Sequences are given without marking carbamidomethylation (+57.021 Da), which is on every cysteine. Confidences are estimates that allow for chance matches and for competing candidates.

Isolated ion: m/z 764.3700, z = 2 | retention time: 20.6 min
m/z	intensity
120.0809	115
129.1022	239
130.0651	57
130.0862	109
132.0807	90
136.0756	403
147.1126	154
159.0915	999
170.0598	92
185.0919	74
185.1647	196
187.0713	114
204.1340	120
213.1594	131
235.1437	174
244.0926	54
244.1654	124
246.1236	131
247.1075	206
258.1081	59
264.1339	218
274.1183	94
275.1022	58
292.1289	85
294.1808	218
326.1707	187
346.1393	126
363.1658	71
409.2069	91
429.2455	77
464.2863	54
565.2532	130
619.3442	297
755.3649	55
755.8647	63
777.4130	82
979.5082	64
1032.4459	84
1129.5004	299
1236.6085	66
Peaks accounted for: y1 +K 147.1126, y2 +P 244.1654, y10 1032.4459, y11 +P 1129.5004, y11++ 565.2532, b2 +VL 213.1594, y1-H2O 129.1022, y1-NH3 130.0862, a2 185.1647, prec-H2O++ 755.3649, internal-DGA 244.0926, immonium W 159.0915, prec-H2O++ isotope 755.8647
Potential peptides:
- VLWPSEEAEDGAPK - very likely, 90%
PTMs: none | Formula: C68H102N16O24 | Calculated mass: 1526.7253 Da | Explained intensity: 44% | Backbone bonds with an ion: 5 of 13 | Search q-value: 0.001 | Order taken from the database: V1-L2, S5-A12

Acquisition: Digestion enzyme: trypsin. The spectra come from Q Exactive, and fragmentation was by HCD.